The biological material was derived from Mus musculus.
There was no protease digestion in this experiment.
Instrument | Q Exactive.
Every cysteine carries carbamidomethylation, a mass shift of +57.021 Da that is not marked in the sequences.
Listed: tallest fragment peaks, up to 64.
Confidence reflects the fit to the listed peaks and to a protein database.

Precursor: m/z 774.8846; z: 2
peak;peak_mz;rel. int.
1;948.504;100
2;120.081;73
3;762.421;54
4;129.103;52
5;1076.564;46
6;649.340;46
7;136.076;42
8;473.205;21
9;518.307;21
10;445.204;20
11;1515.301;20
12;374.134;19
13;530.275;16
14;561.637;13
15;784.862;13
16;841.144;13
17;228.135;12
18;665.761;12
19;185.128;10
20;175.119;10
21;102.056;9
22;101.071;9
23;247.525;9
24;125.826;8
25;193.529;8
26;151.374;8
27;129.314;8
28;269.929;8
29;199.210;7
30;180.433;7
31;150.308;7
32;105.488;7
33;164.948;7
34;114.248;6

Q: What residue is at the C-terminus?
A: It is arginine (R).

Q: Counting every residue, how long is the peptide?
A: 12 residues.

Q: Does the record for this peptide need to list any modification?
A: Yes. To report: cyclisation to pyroglutamate on the N-terminus.

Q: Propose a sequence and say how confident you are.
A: {"[Gln->pyro-Glu]-QDFVQWLMNTKR": "almost certain"}

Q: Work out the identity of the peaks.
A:
| m/z | ion |
|---|---|
| 175.119 | y1 |
| 518.307 | y4 |
| 649.340 | y5 |
| 762.421 | y6 |
| 948.504 | y7 |
| 1076.564 | y8 |
| 374.134 | b3 |
| 473.205 | b4 |
| 530.275 | y8-NH3++ |
| 445.204 | a4 |
| 228.135 | internal-VQ |
| 101.071 | imm Q |
| 120.081 | imm F |

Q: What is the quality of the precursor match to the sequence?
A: Using the theoretical m/z of 774.8850, one obtains an error of -0.5 ppm.

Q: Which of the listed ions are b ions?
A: b3 and b4.

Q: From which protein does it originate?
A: Pro-glucagon (Gcg, P55095), residues 72 to 83.